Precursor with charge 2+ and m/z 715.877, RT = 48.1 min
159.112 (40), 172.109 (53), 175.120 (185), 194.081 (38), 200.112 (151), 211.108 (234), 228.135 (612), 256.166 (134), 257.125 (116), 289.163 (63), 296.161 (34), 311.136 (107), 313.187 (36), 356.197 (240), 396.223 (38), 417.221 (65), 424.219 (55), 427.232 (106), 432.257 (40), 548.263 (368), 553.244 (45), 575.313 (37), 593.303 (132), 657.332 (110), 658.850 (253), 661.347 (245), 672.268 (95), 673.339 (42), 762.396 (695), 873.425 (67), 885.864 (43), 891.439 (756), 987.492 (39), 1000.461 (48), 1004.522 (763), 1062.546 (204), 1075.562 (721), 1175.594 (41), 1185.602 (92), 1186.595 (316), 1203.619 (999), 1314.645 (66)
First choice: VQQALETIMQNR
Probability correct: 0.99
PTMs: none
Chemical formula: C59H103N19O20S
Monoisotopic mass: 1429.7347 Da
Backbone bonds with an ion: 10 of 11
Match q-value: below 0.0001
Taxon: Brucella abortus
Stretches of unproven order: V1-Q2
What each peak is:
  175.120 y1
  211.108 b2-NH3
  228.135 b2
  257.125 int. QQ
  289.163 y2
  313.187 int. QAL
  356.197 b3
  417.221 y3
  427.232 b4
  548.263 y4
  593.303 y10-H2O++
  657.332 y11-H2O++
  661.347 y5
  762.396 y6
  873.425 y7-H2O
  891.439 y7
  987.492 y8-NH3
  1004.522 y8
  1075.562 y9
  1185.602 y10-H2O
  1186.595 y10-NH3
  1203.619 y10
  1314.645 y11-NH3

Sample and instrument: The sample derives from Brucella abortus. Recorded for this sample: strain: 104-M; material: cells. The digesting enzyme was trypsin. Run on Q Exactive.